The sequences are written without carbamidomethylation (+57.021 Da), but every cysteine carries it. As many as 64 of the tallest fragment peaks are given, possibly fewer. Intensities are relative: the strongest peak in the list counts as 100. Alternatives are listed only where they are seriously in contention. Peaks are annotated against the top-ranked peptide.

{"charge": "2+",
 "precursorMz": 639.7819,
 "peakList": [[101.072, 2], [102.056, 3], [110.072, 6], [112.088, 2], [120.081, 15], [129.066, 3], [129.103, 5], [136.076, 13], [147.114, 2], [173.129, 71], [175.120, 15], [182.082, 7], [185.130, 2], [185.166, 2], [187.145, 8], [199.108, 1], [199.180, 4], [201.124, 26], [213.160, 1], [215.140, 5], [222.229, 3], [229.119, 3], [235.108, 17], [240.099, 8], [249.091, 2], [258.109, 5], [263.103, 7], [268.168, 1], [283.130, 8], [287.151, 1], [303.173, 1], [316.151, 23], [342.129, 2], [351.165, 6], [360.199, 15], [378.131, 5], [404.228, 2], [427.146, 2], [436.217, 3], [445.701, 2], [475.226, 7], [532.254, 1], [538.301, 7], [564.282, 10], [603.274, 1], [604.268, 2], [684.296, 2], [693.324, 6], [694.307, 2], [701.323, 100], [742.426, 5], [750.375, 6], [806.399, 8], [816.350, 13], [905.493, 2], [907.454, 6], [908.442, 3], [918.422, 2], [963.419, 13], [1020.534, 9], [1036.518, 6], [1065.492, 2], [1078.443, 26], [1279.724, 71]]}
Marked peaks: 102.056 [E immonium], 112.088 [R-NH3 immonium], 120.081 [F immonium], 173.129 [a2], 175.120 [y1], 201.124 [b2], 229.119 [internal LD], 235.108 [internal DF-CO], 263.103 [internal DF], 316.151 [b3], 342.129 [internal DPE], 351.165 [y6²⁺], 360.199 [y3], 378.131 [internal DFD], 475.226 [y4], 604.268 [y5], 684.296 [y6-NH3], 701.323 [y6], 816.350 [y7], 963.419 [y8], 1078.443 [y9]
Best match: SLDFDPEDANR
Certainty: 99%
Modified residues: none | Formula: C53H79N15O22 | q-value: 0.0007 | Source protein: Guanine nucleotide-exchange factor SEC12 (SMACR_06448, A0A8S8ZIM4) | Location: 17-27 | Taxon: Sordaria macrospora | Order not shown by the fragments: S1-L2, A9-N10

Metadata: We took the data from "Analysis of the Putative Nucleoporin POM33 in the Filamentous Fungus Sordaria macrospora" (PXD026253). The material is from Sordaria macrospora. Sample details: material: mycelium; medium: biomalt maize medium (BMM), liquid; time: 3 days growth; extract: anti-TagRFP-T pulldown, in-gel tryptic digest. Proteolysis was carried out with trypsin. Spectrometer: Q Exactive HF. Charge deconvolution was applied to those fragments whose charge was readable.